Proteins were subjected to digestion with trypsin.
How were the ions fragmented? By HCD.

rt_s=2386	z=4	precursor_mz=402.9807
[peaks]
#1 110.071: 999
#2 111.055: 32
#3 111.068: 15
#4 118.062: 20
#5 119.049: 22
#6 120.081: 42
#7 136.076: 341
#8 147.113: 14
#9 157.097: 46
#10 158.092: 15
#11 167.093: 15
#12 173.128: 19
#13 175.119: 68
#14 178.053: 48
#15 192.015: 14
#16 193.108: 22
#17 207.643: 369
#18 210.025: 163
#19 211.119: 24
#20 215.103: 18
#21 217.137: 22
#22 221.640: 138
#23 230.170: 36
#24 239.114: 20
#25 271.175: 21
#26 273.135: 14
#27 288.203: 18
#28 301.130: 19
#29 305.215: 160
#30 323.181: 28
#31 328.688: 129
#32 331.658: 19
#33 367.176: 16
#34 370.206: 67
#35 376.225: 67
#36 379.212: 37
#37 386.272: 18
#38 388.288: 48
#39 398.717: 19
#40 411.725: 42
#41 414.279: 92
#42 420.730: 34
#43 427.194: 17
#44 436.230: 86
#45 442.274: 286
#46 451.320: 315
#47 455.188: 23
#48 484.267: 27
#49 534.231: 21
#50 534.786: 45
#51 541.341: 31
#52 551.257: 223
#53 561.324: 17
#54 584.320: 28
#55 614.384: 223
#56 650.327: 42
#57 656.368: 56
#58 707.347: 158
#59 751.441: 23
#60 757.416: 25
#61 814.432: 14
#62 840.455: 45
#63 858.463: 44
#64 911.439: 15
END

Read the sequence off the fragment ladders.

Precursor: m/z 402.9807; charge: 4+; neutral mass: 1607.894 Da.

In the y series, reading runs from the C-terminus and begins at water plus a proton (19.018):
y1 451.320: +432.302 = K(+304.21)
y2 614.384: +163.064 = Y
y3 751.441: +137.057 = H
From the final y ion to the full peptide (MH+): 857.46 = residues not identified by this step

The b ladder begins at 1.007 (a proton) and is read from the N-terminus:
b1 442.274: +441.267 = H with the terminal +304.21
b2 541.341: +99.067 = V
b3 656.368: +115.027 = D
b4 757.416: +101.048 = T
b5 858.463: +101.047 = T
Last b ion to whole peptide (MH+, less water): 732.43 = residues not identified by this step

The matching peptide is [+304.2071]-HVDTTHYK[+304.2071]; 1607.892 Da is its calculated mass.

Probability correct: 0.99
Fragment annotation:
- immonium H, 110.071
- immonium Y, 136.076
- y1, 451.320
- b1, 442.274
- y2, 614.384
- tag ion, 305.215
- b1++, 221.640
- b3++, 328.688
- a1, 414.279
- y3++, 376.225
- b4-H2O++, 370.206
- b3, 656.368
- b5-H2O, 840.455
- y6++, 534.786
- b5, 858.463
- b4++, 379.212
- b5-H2O++, 420.730
- b2, 541.341
- y7++, 584.320
- b4, 757.416
- internal TH-CO, 211.119
- internal DTTH, 455.188
- y3, 751.441
- b2++, 271.175
- internal TH, 239.114
- internal HY, 301.130
- internal VD, 215.103
- internal HY-CO, 273.135